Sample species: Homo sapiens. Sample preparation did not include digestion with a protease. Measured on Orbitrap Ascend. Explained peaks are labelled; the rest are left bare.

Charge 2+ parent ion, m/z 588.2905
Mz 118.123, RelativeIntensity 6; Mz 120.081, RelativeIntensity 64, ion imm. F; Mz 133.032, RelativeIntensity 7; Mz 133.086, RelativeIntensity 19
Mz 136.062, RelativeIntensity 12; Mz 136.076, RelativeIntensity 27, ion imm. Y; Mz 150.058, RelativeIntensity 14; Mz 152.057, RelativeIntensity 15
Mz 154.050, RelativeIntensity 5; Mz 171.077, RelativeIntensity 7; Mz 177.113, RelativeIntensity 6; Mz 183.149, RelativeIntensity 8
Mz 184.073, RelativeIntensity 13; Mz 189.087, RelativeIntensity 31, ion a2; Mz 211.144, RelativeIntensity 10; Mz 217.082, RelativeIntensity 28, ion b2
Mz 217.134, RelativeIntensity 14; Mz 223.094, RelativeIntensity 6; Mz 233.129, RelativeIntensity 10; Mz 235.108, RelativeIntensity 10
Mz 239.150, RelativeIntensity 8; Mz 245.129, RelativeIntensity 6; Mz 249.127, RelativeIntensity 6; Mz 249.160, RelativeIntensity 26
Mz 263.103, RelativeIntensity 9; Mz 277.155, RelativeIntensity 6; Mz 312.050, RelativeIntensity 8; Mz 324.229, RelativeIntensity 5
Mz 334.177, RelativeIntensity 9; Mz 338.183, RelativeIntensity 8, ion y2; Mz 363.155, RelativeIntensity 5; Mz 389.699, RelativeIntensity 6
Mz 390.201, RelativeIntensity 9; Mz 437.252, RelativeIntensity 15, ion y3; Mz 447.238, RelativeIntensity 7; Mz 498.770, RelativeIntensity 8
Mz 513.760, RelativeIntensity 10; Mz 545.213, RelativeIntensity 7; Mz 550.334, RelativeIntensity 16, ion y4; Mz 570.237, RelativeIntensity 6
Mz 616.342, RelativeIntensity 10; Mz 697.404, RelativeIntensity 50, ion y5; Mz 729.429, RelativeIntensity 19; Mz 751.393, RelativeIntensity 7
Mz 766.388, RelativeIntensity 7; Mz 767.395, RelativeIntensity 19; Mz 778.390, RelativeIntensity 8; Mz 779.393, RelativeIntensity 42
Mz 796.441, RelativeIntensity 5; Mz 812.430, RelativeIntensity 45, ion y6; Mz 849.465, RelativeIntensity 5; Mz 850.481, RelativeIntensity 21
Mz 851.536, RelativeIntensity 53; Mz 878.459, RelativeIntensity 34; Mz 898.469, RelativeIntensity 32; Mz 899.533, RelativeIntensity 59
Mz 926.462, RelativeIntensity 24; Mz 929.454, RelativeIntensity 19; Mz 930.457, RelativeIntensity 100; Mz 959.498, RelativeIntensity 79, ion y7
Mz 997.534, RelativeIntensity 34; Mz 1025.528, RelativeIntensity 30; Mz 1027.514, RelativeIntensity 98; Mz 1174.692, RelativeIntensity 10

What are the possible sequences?
SEFDFIVRY
Confidence in the match: 99%

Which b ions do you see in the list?
b2.

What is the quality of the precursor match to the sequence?
Referenced to the computed m/z of 588.2902, the error is +0.5 ppm.

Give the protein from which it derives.
Protein patched homolog 1 (PTCH1, Q13635), residues 1143 to 1151.